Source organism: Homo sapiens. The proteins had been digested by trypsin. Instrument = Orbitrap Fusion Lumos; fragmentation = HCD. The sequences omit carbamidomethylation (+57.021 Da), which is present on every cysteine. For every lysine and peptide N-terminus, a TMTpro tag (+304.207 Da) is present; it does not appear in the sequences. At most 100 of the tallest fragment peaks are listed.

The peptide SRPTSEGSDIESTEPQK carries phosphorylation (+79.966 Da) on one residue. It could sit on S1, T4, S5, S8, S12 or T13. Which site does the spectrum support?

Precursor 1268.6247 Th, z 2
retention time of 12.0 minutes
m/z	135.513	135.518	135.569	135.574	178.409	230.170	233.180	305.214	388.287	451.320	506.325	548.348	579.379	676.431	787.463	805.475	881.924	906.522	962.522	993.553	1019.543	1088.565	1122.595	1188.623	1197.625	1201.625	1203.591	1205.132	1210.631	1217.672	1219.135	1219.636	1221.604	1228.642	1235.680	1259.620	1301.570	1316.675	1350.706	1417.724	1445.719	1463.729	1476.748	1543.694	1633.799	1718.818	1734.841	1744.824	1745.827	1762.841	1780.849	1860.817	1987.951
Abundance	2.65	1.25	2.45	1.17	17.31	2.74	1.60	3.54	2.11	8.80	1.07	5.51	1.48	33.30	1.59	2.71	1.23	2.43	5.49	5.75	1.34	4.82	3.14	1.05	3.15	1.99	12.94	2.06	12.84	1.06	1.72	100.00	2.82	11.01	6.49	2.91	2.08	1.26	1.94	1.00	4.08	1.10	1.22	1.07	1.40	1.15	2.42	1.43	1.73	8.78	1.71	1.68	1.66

The modification is located at S8, i.e. SRPTSEGS(+79.97)DIESTEPQK. A fit to b6 at 962.522 and b7 at 1019.543 is obtained with S8 and not with S5. b6 at 962.522 and b7 at 1019.543 can be explained by S8 but not by T4. y6 at 993.553, y7 at 1122.595 and y8 at 1235.680 can be matched with the modification on S8, but not with it on S12.

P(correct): 99%
What each peak is: 305.214 whole tag, 451.320 y1, 548.348 b2, 579.379 y2, 676.431 y3, 787.463 y4-H2O, 805.475 y4, 881.924 b14-H3PO4++, 906.522 y5, 962.522 b6, 993.553 y6, 1019.543 b7, 1088.565 b8-H3PO4, 1122.595 y7, 1203.591 b9-H3PO4, 1217.672 y8-H2O, 1219.636 p-H3PO4++, 1235.680 y8, 1259.620 p-H2O++, 1301.570 b9, 1316.675 b10-H3PO4, 1350.706 y9, 1445.719 b11-H3PO4, 1476.748 y11-H3PO4, 1543.694 b11, 1633.799 b13-H3PO4, 1762.841 b14-H3PO4, 1860.817 b14, 1987.951 b16-H3PO4